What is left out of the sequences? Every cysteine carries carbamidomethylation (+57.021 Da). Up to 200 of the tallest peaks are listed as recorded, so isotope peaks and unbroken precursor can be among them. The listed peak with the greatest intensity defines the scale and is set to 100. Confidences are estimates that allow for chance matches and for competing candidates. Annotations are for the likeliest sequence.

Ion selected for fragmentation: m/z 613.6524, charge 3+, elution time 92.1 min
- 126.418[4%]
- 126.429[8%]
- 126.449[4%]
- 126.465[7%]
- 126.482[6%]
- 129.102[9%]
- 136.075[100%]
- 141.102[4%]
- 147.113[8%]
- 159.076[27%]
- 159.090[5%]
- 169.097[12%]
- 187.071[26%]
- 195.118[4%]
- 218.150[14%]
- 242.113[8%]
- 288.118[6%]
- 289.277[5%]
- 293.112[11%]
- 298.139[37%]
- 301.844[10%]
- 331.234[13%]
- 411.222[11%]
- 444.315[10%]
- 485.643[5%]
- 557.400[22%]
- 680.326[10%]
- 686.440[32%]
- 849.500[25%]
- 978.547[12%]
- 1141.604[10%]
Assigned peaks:
- 147.113: y1
- 218.150: y2
- 331.234: y3
- 444.315: y4
- 557.400: y5
- 686.440: y6
- 849.500: y7
- 978.547: y8
- 1141.604: y9
- 187.071: b2
- 288.118: b3
- 129.102: y1-H2O
- 680.326: b7-H2O
- 159.076: a2
- 141.102: internal PA-CO
- 169.097: internal PA
- 293.112: internal YE
- 298.139: internal PAE
- 411.222: internal PAEL
- 136.075: imm Y
Putative IDs:
- DATPAELYEYELILAK, confident, 99%
Mods: none
Molecular formula: C85H131N17O28
Calculated mass: 1837.9349 Da
Precursor mass error: +0.2 ppm
Share of listed intensity explained: 86%
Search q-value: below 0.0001
Protein match: Hypercellular protein HypA (SMACR_06618, A0A8S8ZIF0)
Location: 1019-1034
Order taken from the database: D1-A2, P4-L7

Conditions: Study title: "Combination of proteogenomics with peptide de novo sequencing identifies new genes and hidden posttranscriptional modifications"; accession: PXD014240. In terms of species, the sample is from Sordaria macrospora. Protease: trypsin.